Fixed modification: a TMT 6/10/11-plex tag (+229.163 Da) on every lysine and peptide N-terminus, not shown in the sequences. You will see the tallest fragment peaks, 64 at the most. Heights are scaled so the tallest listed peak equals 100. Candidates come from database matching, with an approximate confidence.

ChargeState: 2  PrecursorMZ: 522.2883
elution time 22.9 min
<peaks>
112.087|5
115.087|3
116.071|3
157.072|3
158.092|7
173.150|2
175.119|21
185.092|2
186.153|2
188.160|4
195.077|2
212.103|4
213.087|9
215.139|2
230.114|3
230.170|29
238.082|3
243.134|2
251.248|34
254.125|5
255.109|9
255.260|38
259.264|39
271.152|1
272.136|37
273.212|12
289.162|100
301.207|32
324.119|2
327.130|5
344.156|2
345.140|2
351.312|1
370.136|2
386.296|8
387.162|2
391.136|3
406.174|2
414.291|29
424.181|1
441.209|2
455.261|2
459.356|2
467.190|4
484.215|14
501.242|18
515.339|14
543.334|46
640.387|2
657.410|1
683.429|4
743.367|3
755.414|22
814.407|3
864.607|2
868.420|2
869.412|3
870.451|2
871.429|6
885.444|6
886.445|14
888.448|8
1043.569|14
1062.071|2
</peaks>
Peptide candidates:
1) ALEPDNR, 99%
Modified residues: only the fixed ones
Molecular formula: C41[13C]4H75N12[15N]O15
Precursor mass error: +1.0 ppm
Matched intensity: 66%
Bonds covered: 6 of 6
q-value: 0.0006
Precursor neutral mass: 1042.562 Da
Peptide ends: one end was not made by the enzyme
Identified fragments:
289.162 y(2)
543.334 b(3)
272.136 y(2)-NH3
301.207 b(1)
414.291 b(2)
230.170 cleaved tag
755.414 b(5)
175.119 y(1)
501.242 y(4)
515.339 a(3)
1043.569 precursor
484.215 y(4)-NH3
273.212 a(1)
213.087 int(PD)
386.296 a(2)
158.092 y(1)-NH3
327.130 int(PDN)
112.087 R-NH3 immonium
743.367 y(6)
387.162 y(3)-NH3
640.387 b(4)
185.092 int(PD-CO)
243.134 int(LE)
215.139 int(LE-CO)
271.152 y(2)-H2O

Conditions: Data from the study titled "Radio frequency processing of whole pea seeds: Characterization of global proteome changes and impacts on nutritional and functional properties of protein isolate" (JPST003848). The sample under study is from Lathyrus oleraceus subsp. oleraceus. The sample: material: seed protein isolate. Cleaved with trypsin. Acquisition was done on Q Exactive.